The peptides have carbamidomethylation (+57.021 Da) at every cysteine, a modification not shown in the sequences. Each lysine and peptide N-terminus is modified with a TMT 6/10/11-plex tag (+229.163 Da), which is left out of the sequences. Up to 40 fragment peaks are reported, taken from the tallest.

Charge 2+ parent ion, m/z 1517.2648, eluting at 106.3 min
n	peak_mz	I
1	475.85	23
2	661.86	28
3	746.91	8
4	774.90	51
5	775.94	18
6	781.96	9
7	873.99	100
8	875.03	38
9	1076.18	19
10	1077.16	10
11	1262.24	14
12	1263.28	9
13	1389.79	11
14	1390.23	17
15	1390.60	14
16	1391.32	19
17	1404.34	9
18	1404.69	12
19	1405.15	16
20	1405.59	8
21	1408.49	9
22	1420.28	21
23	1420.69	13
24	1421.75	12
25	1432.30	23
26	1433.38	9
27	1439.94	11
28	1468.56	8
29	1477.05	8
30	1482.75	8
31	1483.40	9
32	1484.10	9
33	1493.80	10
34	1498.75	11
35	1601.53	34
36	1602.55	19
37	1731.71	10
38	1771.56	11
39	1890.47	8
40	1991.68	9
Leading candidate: MDWLVPATCEPIQ[+0.9840]SVFFFSGDK [probable, 90%]
Elemental formula: C135[13C]8H211N27[15N]2O39S2
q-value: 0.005
From protein: Vitronectin (VTN, P04004)
Precursor neutral mass: 3032.515 Da
Order not fixed by the main ion series: M1-D2, P6-A7, C9-E10, P11-I12, S14-V15, F18-K22
Annotated peaks: y5 (781.96) | y7 (1076.18) | y9 (1262.24) | y10 (1391.32) | y12 (1601.53) | y14 (1890.47) | y15 (1991.68) | b2 (475.85) | b3 (661.86) | b4 (774.90) | b5 (873.99) | b10 (1432.30) | b13 (1771.56) | a10 (1404.34) | b4+i (775.94) | b5+i (875.03) | y7+i (1077.16) | y9+i (1263.28) | b10+i (1433.38) | y12+i (1602.55)

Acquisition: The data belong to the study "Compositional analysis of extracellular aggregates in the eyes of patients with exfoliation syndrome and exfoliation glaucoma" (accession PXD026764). Organism(s): Homo sapiens. Sample details: material: lens capsule; fraction: 35% acetonitrile elution step. The enzyme used for digestion was trypsin. Note that the data were acquired on Orbitrap Fusion with CID fragmentation. Fragment masses are of low resolution, good to about 0.5 m/z.